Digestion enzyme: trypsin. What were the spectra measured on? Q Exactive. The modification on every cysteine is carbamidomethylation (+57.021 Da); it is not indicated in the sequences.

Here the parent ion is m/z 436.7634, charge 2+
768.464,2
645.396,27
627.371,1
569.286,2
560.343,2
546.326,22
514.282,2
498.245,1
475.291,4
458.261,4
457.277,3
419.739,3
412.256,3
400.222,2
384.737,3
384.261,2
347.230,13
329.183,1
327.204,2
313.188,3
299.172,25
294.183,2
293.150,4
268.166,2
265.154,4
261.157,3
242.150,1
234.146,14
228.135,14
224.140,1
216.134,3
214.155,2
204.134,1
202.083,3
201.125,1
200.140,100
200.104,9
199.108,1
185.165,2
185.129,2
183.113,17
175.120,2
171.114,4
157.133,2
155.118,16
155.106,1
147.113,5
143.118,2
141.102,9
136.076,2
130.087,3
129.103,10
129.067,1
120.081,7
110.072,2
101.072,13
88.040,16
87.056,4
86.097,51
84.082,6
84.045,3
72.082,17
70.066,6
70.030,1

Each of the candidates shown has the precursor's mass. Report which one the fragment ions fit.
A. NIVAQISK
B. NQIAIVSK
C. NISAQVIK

Choose A, NIVAQISK.

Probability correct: 99%
Interpreted peaks: imm. V 72.082, imm. Q-NH3 84.045, imm. K-NH3 84.082, imm. L/I 86.097, a1 87.056, imm. Q 101.072, y1-H2O 129.103, y1-NH3 130.087, VA-CO internal 143.118, y1 147.113, VA internal 171.114, IS-H2O internal 183.113, AQ internal 200.104, a2 200.140, IS internal 201.125, QI-CO internal 214.155, y2-H2O 216.134, b2 228.135, y2 234.146, QI internal 242.150, y5-NH3++ 265.154, VAQ internal 299.172, AQI internal 313.188, b3 327.204, QIS internal 329.183, y3 347.230, AQIS internal 400.222, IVAQ internal 412.256, y4-H2O 457.277, y4-NH3 458.261, y4 475.291, y5 546.326, y6 645.396